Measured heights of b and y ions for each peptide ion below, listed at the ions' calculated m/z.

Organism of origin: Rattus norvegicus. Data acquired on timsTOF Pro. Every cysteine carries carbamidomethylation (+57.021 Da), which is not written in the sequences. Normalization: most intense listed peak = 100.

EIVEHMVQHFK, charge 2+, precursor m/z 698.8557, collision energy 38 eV
-----
243.134,48.6 b2;
294.181,52.8 y2;
342.202,46.5 b3;
431.240,48.6 y3;
471.245,34.5 b4;
559.299,95.1 y4;
608.304,19.0 b5;
658.367,45.1 y5;
739.344,44.4 b6;
789.408,100.0 y6;
838.413,7.7 b7;
926.466,66.2 y7;
966.471,35.2 b8;
1055.509,32.4 y8;
1103.530,27.5 b9;
1154.578,49.3 y9
-----

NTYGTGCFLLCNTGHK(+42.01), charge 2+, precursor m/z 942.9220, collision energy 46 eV
-----
326.182,48.0 y2;
379.161,100.0 b3;
383.204,97.1 y3;
436.183,34.3 b4;
484.251,63.7 y4;
537.230,45.1 b5;
594.252,27.4 b6;
598.294,9.8 y5;
754.282,72.6 b7;
758.325,57.9 y6;
871.409,54.9 y7;
901.351,61.8 b8;
984.493,35.3 y8;
1014.435,30.4 b9;
1127.519,8.8 b10;
1131.562,32.3 y9;
1291.592,18.6 y10;
1348.614,25.5 y11;
1449.661,27.4 y12;
1506.683,53.9 y13
-----

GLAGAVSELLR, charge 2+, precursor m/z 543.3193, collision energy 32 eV
-----
288.203,21.6 y2;
299.171,26.8 b4;
370.208,26.2 b5;
401.287,11.2 y3;
469.277,43.8 b6;
530.330,39.8 y4;
617.362,89.6 y5;
685.352,14.1 b8;
716.430,79.5 y6;
787.467,37.5 y7;
844.489,100.0 y8;
915.526,74.7 y9
-----

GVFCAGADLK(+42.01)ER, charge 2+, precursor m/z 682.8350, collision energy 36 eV
-----
304.162,47.4 y2;
464.196,51.9 b4;
474.267,7.7 y3;
587.351,79.5 y4;
592.255,36.5 b6;
663.292,7.0 b7;
702.378,57.7 y5;
773.415,44.2 y6;
778.319,30.1 b8;
830.437,100.0 y7;
891.403,28.2 b9;
901.474,77.6 y8;
1061.504,36.5 y9;
1061.508,51.3 b10;
1208.573,32.1 y10
-----

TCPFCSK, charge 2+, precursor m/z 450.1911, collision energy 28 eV
-----
262.086,30.6 b2;
394.175,9.6 y3;
541.244,48.9 y4;
638.297,100.0 y5;
798.327,29.2 y6
-----

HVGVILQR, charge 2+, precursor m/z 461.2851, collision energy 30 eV
-----
393.224,25.1 b4;
506.309,10.8 b5;
529.346,38.1 y4;
619.393,14.9 b6;
628.414,44.9 y5;
685.436,100.0 y6;
747.451,13.3 b7;
784.504,56.1 y7
-----